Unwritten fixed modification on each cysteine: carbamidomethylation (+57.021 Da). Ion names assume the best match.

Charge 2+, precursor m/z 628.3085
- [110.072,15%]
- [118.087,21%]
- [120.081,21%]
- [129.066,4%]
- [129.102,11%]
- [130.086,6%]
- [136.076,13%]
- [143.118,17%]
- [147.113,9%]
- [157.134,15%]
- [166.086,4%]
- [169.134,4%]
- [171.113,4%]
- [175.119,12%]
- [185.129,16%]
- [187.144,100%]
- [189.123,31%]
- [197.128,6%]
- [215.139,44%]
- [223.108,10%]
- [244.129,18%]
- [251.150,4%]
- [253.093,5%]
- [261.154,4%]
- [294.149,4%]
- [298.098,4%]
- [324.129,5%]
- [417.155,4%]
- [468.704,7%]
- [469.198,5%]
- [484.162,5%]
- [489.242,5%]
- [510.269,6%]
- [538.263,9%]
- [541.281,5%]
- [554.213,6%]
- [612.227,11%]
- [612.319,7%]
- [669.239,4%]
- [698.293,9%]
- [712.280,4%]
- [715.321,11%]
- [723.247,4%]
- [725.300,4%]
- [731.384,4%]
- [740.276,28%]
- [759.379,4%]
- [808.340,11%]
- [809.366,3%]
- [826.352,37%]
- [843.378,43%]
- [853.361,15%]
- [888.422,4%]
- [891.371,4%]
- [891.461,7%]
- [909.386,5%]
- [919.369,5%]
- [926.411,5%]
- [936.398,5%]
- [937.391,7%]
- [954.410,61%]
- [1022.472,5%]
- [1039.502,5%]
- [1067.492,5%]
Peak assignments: y1 +V (118.087), y2 +A (189.123), b2 +TL (215.139), b5 +ADH (538.263), b6 +C (698.293), b7 +Q (826.352), b8 +Q (954.410), b9 +L (1067.492), y2-H2O (171.113), b2-H2O (197.128), b7-H2O (808.340), b8-H2O (936.398), b8-NH3 (937.391), b8-H2O++ (468.704), b8-NH3++ (469.198), a2 (187.144), a5 (510.269), a8 (926.411), a9 (1039.502), internal LA-CO (157.134), internal LA (185.129), internal DH (253.093), internal HC (298.098), internal ADH (324.129), internal CQQ (417.155), internal ADHC (484.162), internal HCQQ (554.213), Imm-H (110.072)
Proposed peptide: TLADHCQQLAV
Est. probability: 0.99
Molecular formula: C52H86N16O18S; Error: -0.2 ppm; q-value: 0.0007

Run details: The study's record names Spodoptera frugiperda and Trichoplusia ni. Sample conditions: strain: Sf21; material: cells; extract: tryptic peptides, high pH reversed-phase prefractionated; method: MaxQuant Andromeda peak list, HCD FTMS. The protease used was trypsin. The peak lists were processed by MaxQuant, which moves fragments of known charge to their 1+ m/z.